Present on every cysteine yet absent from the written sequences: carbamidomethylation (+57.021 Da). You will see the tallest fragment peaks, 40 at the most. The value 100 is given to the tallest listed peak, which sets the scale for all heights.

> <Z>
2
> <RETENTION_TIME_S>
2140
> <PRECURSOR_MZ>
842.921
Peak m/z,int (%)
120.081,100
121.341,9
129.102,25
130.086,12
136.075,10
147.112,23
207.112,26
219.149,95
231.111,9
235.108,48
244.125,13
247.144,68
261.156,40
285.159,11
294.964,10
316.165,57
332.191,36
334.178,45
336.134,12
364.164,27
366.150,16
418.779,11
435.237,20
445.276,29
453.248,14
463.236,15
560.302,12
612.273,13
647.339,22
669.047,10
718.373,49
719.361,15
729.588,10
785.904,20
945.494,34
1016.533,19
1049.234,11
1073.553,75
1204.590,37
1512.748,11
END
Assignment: VFSFMGANIASDIANK (99%)
From protein: Glycerol-3-phosphate dehydrogenase [NAD(+)] (H312_01191, A0A059F2H4) | Residues: 139-154
Peak labels: 120.081 (Imm-F), 219.149 (a(2)), 1073.553 (y(11)), 247.144 (b(2)), 316.165 (b(3)-H2O), 718.373 (y(7)), 235.108 (internal FS), 334.178 (b(3)), 261.156 (y(2)), 1204.590 (y(12)), 332.191 (y(3)), 945.494 (y(9)), 445.276 (y(4)), 207.112 (internal FS-CO), 129.102 (y(1)-H2O), 147.112 (y(1)), 647.339 (y(6)), 1016.533 (y(10)), 366.150 (internal SFM), 463.236 (b(4)-H2O), 244.125 (y(2)-NH3), 130.086 (y(1)-NH3), 560.302 (y(5)), 336.134 (internal FMG)

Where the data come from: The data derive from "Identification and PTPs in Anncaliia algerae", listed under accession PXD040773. Taxon: Anncaliia algerae. Conditions of this sample: material: purified polar tubes from germinated spores; extract: sequential extract: 2.5% SDS, then 2.5% SDS with 100 mM DTT. Digestion of the proteins employed trypsin. The measurements used Q Exactive HF as the mass spectrometer and HCD for fragmentation.